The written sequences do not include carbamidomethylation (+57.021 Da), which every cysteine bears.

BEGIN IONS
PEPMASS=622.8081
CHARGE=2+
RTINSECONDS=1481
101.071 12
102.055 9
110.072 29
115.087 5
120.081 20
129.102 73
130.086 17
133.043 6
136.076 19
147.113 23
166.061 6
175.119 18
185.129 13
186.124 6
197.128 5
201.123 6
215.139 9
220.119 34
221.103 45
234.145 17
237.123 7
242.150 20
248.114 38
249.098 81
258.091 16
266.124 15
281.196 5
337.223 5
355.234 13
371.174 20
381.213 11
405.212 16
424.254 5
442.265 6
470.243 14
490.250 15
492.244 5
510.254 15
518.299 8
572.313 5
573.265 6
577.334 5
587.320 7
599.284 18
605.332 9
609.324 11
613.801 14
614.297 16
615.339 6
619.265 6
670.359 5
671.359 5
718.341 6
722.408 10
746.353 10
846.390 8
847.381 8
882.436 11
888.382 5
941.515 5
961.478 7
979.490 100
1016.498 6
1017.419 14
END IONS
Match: QHPCLVEFSK, 99%
Modifications: only the fixed ones
Calculated mass: 1243.6019 Da
Share of listed intensity explained: 66%
Backbone bonds with an ion: 8 of 9
Observed mass: 1243.602 Da
Residues the ladder does not order: Q1-H2
Labelled peaks: a1 101.071, imm E 102.055, imm H 110.072, imm F 120.081, y1-H2O 129.102, y1-NH3 130.086, imm C(cam) 133.043, y1 147.113, y2 234.145, b2-H2O 248.114, b2-NH3 249.098, int PC 258.091, b2 266.124, int PCL 371.174, y3 381.213, int PCLV 470.243, y8++ 490.250, y4-H2O 492.244, y4 510.254, int PCLVE 599.284, y5 609.324, precursor-H2O++ 613.801, precursor-NH3++ 614.297, b5-NH3 619.265, y6 722.408, int PCLVEF 746.353, b7-H2O 846.390, b7-NH3 847.381, y7 882.436, y8-H2O 961.478, y8 979.490

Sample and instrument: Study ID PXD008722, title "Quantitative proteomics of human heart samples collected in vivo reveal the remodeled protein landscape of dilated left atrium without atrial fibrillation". The biological source of the sample is Homo sapiens. The peptides come from proteins digested with trypsin. Recorded with HCD fragmentation (instrument: Q Exactive).